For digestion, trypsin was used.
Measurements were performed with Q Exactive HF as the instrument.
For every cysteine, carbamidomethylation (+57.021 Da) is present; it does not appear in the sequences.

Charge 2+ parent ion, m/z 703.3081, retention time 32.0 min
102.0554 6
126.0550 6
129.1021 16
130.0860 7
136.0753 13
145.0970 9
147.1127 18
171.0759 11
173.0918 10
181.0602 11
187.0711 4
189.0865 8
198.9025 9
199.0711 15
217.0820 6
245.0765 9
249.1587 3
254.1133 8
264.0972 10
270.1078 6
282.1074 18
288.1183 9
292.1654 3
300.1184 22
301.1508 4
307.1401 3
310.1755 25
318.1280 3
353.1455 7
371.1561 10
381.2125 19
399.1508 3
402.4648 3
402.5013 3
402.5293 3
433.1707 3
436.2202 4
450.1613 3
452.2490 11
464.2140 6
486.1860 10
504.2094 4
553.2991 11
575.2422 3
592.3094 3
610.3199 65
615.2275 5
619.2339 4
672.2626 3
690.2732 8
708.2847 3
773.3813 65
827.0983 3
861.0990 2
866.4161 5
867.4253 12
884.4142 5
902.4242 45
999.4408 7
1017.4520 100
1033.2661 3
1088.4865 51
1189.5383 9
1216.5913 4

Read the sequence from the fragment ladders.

At charge 2+, a precursor m/z of 703.3081 gives a neutral mass of 1404.602 Da.

y ladder from the C-terminus, baseline water + proton = 19.018:
y1 147.1127: +128.0949 = K
y2 310.1755: +163.0628 = Y
y3 381.2125: +71.0370 = A
y4 452.2490: +71.0365 = A
y5 553.2991: +101.0501 = T
y6 610.3199: +57.0208 = G
y7 773.3813: +163.0614 = Y
y8 902.4242: +129.0429 = E
y9 1017.4520: +115.0278 = D
y10 1088.4865: +71.0345 = A
y11 1189.5383: +101.0518 = T
Last y ion to whole peptide (MH+): 216.07 = perhaps D + T, or E + S (order unknown)

b ions read from the N-terminal end; the starting point is a proton (1.007):
b2 217.0820: +216.0747 = perhaps D + T, or E + S (order unknown)
b3 318.1280: +101.0460 = T

From these steps alone: (216.0747 Da)TADEYGTAAYK.

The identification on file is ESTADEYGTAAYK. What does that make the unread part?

216.0747 Da is ES, whose residues add up to 216.075.
Its calculated mass is 1404.605 Da, and the precursor gives 1404.602.

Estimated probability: 99%
Interpreted peaks:
102.06 a1
129.10 y1-H2O
130.09 y1-NH3
136.08 imm. Y
145.10 int. TA-CO
147.11 y1
173.09 int. TA
187.07 int. AD
189.09 a2
199.07 b2-H2O
217.08 b2
245.08 int. DE
270.11 int. TAD-H2O
288.12 int. TAD
292.17 y2-H2O
300.12 b3-H2O
301.15 int. GTAA
310.18 y2
318.13 b3
371.16 b4-H2O
381.21 y3
452.25 y4
486.19 b5-H2O
553.30 y5
592.31 y6-H2O
610.32 y6
615.23 b6-H2O
773.38 y7
884.41 y8-H2O
902.42 y8
999.44 y9-H2O
1017.45 y9
1088.49 y10
1189.54 y11